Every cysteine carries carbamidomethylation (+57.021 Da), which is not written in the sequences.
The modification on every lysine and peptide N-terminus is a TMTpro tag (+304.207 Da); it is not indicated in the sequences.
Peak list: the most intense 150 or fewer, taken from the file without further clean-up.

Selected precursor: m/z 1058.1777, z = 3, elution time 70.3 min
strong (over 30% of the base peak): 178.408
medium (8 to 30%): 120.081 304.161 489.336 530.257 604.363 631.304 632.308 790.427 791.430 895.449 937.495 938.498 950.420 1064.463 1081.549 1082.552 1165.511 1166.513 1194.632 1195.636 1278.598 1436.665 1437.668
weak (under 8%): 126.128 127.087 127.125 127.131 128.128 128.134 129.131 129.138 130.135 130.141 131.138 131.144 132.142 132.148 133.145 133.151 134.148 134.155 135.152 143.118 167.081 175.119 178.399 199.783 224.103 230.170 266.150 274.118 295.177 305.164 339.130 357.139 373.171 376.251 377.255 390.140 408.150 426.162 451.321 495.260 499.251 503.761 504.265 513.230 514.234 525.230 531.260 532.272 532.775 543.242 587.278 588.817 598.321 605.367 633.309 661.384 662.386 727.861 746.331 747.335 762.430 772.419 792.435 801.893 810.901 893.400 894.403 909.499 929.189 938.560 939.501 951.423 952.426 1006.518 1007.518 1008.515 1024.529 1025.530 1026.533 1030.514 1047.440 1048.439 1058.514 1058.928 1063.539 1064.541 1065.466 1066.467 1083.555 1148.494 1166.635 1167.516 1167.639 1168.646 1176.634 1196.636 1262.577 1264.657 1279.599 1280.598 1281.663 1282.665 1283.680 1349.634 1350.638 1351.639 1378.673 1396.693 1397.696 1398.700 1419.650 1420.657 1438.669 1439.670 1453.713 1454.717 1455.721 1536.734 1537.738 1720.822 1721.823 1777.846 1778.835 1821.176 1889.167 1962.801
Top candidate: AIDGEFSGISDGPSVSALTNGFDTPEER
Estimated confidence: 99%
Modified residues: only the fixed ones | Molecular formula: C130[13C]7H211N33[15N]2O51 | Theoretical neutral mass: 3171.5169 Da | Matched intensity: 74% | Bond coverage: 24 of 27 | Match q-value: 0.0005 | Protein match: Poly(A)-specific ribonuclease PARN (PARN, O95453) | Location: 26-53 | Observed mass: 3171.511 Da | Stretches of unproven order: P13-V15, P25-E26
Fragment annotation: 631.30 y5; 790.43 b5; 530.26 y4; 1081.55 b8; 1194.63 b9; 1437.67 y13 iso1; 1195.64 b9 iso1; 1165.51 y10; 1082.55 b8 iso1; 791.43 b5 iso1; 1436.67 y13; 604.36 b3; 1166.51 y10 iso1; 937.50 b6; 950.42 y8; 120.08 Imm-F; 304.16 y2; 632.31 y5 iso1; 1064.46 y9; 1278.60 y11; 489.34 b2; 938.50 b6 iso1; 531.26 y4 iso1; 1438.67 y13 iso2; 1397.70 b11 iso1; 1279.60 y11 iso1; 951.42 y8 iso1; 1065.47 y9 iso1; 746.33 y6; 376.25 b1; 1024.53 b7; 1349.63 y12; 1396.69 b11; 175.12 y1; 1453.71 b12; 1025.53 b7 iso1; 1454.72 b12 iso1; 747.34 y6 iso1; 661.38 b4; 1167.52 y10 iso2; 1350.64 y12 iso1; 1083.56 b8 iso2; 1063.54 b8-H2O; 134.16 reporter ion; 1196.64 b9 iso2; 133.15 reporter ion; 605.37 b3 iso1; 1064.54 b8-H2O iso1; 126.13 reporter ion; 131.14 reporter ion; 1351.64 y12 iso2; 132.15 reporter ion; 133.15 reporter ion; 1281.66 b10; 1419.65 y13-NH3; 130.14 reporter ion; 129.13 reporter ion; 130.14 reporter ion; 1166.64 a9; 132.14 reporter ion; 513.23 y4-NH3; 1167.64 a9 iso1; 127.13 reporter ion; 134.15 reporter ion; 128.13 reporter ion; 128.13 reporter ion; 135.15 reporter ion; 131.14 reporter ion; 1398.70 b11 iso2; 893.40 y7; 1006.52 b7-H2O; 1066.47 y9 iso2; 952.43 y8 iso2; 792.44 b5 iso2; 1282.67 b10 iso1; 1420.66 y13-NH3 iso1; 909.50 a6; 762.43 a5; 939.50 b6 iso2; 129.14 reporter ion; 633.31 y5 iso2; 894.40 y7 iso1; 1439.67 y13 iso3; 1455.72 b12 iso2; 662.39 b4 iso1; 1148.49 y10-NH3; 1007.52 b7-H2O iso1; 127.13 reporter ion; 377.26 b1 iso1; 1026.53 b7 iso2; 305.16 y2 iso1; 1280.60 y11 iso2; 357.14 int SDGP; 1378.67 b11-H2O; 772.42 b5-H2O; 1048.44 y9-NH3 iso1; 1168.65 a9 iso2; 1047.44 y9-NH3; 373.17 int GISD; 514.23 y4-NH3 iso1; 1008.52 b7-H2O iso2

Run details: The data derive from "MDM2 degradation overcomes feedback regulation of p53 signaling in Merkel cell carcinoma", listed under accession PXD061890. Source species: Homo sapiens. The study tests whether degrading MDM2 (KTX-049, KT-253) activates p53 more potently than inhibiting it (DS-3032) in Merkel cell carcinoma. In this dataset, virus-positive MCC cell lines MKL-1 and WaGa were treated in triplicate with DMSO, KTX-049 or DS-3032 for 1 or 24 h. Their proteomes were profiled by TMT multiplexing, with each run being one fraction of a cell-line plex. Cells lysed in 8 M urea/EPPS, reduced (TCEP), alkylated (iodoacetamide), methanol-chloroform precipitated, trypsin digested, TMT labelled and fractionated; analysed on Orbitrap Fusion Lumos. The digest was prepared with trypsin. Which instrument and fragmentation? Orbitrap Fusion Lumos and HCD.